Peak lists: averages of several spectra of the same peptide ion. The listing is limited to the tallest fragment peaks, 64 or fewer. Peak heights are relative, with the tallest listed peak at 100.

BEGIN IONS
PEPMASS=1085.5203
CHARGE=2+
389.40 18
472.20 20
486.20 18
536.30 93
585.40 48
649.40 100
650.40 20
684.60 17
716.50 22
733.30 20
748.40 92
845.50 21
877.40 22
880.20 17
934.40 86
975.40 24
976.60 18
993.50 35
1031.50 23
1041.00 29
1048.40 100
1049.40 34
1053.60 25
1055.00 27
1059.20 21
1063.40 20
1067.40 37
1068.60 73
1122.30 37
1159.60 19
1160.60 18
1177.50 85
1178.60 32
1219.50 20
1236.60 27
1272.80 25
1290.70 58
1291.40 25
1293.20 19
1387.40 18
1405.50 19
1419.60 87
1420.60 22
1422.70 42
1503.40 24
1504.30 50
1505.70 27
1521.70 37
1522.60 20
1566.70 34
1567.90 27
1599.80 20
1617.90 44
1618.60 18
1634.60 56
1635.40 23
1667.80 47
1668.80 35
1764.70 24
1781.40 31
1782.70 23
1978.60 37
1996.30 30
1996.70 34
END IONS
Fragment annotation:
389.40,y3
536.30,y4
649.40,y5
748.40,y6
877.40,y7
934.40,y8
1048.40,y9
1177.50,y10
1290.70,y11
1419.60,y12
1566.70,y13
1667.80,y14
880.20,b8
993.50,b9
1122.30,b10
1236.60,b11
1422.70,b13
1521.70,b14
1634.60,b15
1031.50,y9-NH3
1159.60,y10-H2O
486.20,b5-NH3
733.30,b7-H2O
975.40,b9-H2O
1219.50,b11-NH3
1405.50,b13-NH3
1764.70,b16-NH3
650.40,y5 isotope
976.60,b9-H2O isotope
1049.40,y9 isotope
1178.60,y10 isotope
1420.60,y12 isotope
1522.60,b14 isotope
1635.40,b15 isotope
1668.80,y14 isotope
Assignment: SSDNVTFELENGEVIM(+15.99)TIR [confident, 99%]
Chemical formula: C91H148N24O35S
Monoisotopic mass: 2169.0260 Da
Bond coverage: 12 of 18
Source protein: Probable phosphoribomutase (SPCC1840.05c, O74478)
Residues: 521-539
Protein's organism: Schizosaccharomyces pombe
Residues whose order the peaks leave open: S1-V5, T17-R19

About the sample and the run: Species: Schizosaccharomyces pombe. How were the ions fragmented? By CID. Fragment masses are of low resolution, good to about 0.5 m/z.